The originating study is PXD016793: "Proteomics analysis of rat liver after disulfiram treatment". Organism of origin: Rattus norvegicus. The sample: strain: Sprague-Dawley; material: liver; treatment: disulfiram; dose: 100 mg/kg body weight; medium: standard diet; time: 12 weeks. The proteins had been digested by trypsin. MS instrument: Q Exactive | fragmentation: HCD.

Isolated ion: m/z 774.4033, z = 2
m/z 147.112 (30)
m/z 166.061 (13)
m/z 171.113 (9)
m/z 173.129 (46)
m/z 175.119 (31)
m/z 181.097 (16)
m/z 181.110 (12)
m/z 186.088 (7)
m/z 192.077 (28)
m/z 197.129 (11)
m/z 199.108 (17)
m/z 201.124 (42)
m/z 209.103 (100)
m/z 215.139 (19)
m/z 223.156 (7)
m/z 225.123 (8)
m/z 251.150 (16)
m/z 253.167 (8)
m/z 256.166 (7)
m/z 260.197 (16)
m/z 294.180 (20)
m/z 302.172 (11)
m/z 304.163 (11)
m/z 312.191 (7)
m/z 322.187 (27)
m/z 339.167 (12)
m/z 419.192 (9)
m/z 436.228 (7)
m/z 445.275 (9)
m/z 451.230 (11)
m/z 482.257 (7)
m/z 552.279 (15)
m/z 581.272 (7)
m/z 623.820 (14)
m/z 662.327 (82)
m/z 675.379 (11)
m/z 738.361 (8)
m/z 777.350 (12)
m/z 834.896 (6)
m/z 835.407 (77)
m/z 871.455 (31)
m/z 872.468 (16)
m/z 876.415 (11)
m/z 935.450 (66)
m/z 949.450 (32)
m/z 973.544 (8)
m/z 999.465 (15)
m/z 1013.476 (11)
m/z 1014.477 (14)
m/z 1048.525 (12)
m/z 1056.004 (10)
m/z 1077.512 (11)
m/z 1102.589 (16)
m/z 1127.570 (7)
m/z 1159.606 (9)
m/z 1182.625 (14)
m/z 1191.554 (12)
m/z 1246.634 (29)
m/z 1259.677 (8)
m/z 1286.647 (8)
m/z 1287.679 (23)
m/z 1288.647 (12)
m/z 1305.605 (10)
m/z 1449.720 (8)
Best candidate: SLTPTLPM(+15.99)ESTLNK [90%]
PTMs: oxidation on M8
Error: +0.5 ppm
Share of listed intensity explained: 26%
Precursor neutral mass: 1546.792 Da
Residues the ladder does not order: S1-L2, P4-T5, P7-N13
Assignments: 147.112 (y1), 173.129 (a2), 201.124 (b2), 294.180 (internal LTP-H2O), 302.172 (b3), 312.191 (internal LTP), 482.257 (b5-H2O), 623.820 (y11++), 871.455 (y8-CH4SO), 935.450 (y8), 1048.525 (y9), 1246.634 (y11)